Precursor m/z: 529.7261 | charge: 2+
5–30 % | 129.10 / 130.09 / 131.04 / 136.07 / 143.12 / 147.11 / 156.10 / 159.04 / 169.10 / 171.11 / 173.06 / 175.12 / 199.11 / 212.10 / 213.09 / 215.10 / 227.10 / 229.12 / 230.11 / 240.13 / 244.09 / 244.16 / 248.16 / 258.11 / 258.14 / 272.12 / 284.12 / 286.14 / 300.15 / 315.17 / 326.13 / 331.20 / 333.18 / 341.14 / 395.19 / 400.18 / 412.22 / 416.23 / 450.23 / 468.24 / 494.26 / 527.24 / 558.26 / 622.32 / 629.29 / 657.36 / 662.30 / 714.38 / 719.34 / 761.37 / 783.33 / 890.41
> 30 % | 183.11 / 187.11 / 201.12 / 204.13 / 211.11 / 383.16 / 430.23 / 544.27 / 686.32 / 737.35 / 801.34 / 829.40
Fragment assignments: 129.10 y1-H2O+, 130.09 y1-NH3+, 131.04 a1+, 136.07 imm. Y, 147.11 y1+, 159.04 b1+, 230.11 a2+, 248.16 y2+, 258.11 b2+, 331.20 y3-CH4SO+, 395.19 y3+, 494.26 y4-CH4SO+, 558.26 y4+, 622.32 y6-CH4SO+, 629.29 y5+, 686.32 y6+, 737.35 y7-CH4SO+, 783.33 y7-H2O+, 801.34 y7+
Call: (carb)-DVDGAYM(ox)TK [0.85]
Modified residues: carbamylation on the N-terminus and oxidation on M7
Chemical formula: C43H67N11O18S
Calculated monoisotopic mass: 1057.4386 Da
Mass error: -0.9 ppm
Matched intensity: 26%
Bond coverage: 8 of 8
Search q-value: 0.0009
Protein match: Keratin, type II cytoskeletal 1 (KRT1, P04264)
Precursor neutral mass: 1057.438 Da

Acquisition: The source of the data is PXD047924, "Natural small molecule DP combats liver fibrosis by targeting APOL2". The sample was sourced from Homo sapiens. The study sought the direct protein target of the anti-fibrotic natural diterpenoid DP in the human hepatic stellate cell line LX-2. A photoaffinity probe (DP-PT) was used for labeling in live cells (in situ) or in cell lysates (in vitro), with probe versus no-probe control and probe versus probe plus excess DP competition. Sample conditions: strain: LX-2; material: hepatic stellate cell lysate (in vitro labeling); comparison: 10 µM DP-PT probe versus 10 µM DP-PT probe plus 50 µM DP. The protease here was trypsin. Fragment spectra were generated by HCD and measured on Q Exactive.